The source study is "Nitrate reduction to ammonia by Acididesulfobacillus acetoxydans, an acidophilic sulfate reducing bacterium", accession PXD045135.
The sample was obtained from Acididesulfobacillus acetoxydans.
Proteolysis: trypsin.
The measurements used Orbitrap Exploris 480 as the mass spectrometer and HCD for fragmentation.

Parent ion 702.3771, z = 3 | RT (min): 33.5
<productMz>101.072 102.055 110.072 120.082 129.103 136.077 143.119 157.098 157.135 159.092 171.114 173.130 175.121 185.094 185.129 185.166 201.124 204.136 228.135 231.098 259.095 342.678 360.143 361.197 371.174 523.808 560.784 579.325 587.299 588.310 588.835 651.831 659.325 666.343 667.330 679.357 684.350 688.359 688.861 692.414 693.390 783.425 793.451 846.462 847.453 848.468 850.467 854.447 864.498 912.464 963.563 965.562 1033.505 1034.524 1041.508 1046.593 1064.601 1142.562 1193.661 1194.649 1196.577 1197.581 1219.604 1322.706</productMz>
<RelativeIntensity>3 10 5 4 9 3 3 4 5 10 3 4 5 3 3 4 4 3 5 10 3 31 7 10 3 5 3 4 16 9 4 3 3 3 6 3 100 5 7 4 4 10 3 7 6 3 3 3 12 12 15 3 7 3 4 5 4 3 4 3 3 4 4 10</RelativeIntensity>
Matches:
#1 INLTHLTAVTEEVPPEWR (99%)
Calculated mass: 2104.0953 Da | Precursor mass error: +6.7 ppm | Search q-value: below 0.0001 | Protein: Aldehyde ferredoxin oxidoreductase (DEACI_1412, A0A8S0WN67) | Location: 6-23 | Neutral mass: 2104.109 Da
Matched peaks:
m/z 175.12: y1
m/z 361.20: y2
m/z 587.30: y4
m/z 684.35: y5
m/z 342.68: y5^2
m/z 783.43: y6
m/z 912.46: y7
m/z 1041.51: y8
m/z 1142.56: y9
m/z 228.14: b2
m/z 579.33: b5
m/z 692.41: b6
m/z 793.45: b7
m/z 864.50: b8
m/z 963.56: b9
m/z 1193.66: b11
m/z 1322.71: b12
m/z 666.34: y5-18
m/z 667.33: y5-17
m/z 1046.59: b10-18
m/z 523.81: b10-18^2
m/z 143.12: int AV-28
m/z 171.11: int AV
m/z 173.13: int VT-28
m/z 201.12: int VT
m/z 231.10: int TE
m/z 259.10: int EE
m/z 360.14: int TEE
m/z 102.06: Imm-E
m/z 110.07: Imm-H
m/z 159.09: Imm-W